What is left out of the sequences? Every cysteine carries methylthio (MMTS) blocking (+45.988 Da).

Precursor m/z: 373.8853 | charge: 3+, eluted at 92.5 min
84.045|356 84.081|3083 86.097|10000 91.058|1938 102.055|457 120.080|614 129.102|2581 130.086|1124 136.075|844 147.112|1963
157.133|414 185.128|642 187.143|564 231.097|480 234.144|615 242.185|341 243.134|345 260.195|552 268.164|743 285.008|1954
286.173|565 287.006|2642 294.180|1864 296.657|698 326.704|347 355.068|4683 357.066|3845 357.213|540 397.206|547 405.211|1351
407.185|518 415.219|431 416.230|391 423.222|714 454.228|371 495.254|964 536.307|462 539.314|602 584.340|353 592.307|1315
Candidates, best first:
* LKDLNIEFK: almost certain, 99%
Modified residues: none; Molecular formula: C52H86N12O15; Matched intensity: 49%; From protein: ATP-dependent bile acid permease (YBT1, P32386); Protein's organism: Saccharomyces cerevisiae
Interpreted peaks:
84.045|356(immonium E-H2O) 84.081|3083(immonium K-NH3) 86.097|10000(immonium L/I) 91.058|1938(?) 102.055|457(immonium E) 120.080|614(immonium F) 129.102|2581(y1-H2O) 130.086|1124(y1-NH3) 136.075|844(?) 147.112|1963(y1)
157.133|414(?) 185.128|642(?) 187.143|564(?) 231.097|480(?) 234.144|615(?) 242.185|341(b2) 243.134|345(?) 260.195|552(?) 268.164|743(?) 285.008|1954(?)
286.173|565(?) 287.006|2642(?) 294.180|1864(y2) 296.657|698(?) 326.704|347(?) 355.068|4683(?) 357.066|3845(?) 357.213|540(b3) 397.206|547(?) 405.211|1351(y3-H2O)
407.185|518(?) 415.219|431(?) 416.230|391(?) 423.222|714(y3) 454.228|371(?) 495.254|964(?) 536.307|462(y4) 539.314|602(?) 584.340|353(b5) 592.307|1315(?)

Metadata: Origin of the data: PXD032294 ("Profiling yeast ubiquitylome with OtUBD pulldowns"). The sample was taken from Saccharomyces cerevisiae. Conditions of this sample: material: whole cell lysate, affinity pulldown eluate; medium: YPD; time: mid-exponential phase. Protease used: trypsin. MS instrument: Q Exactive.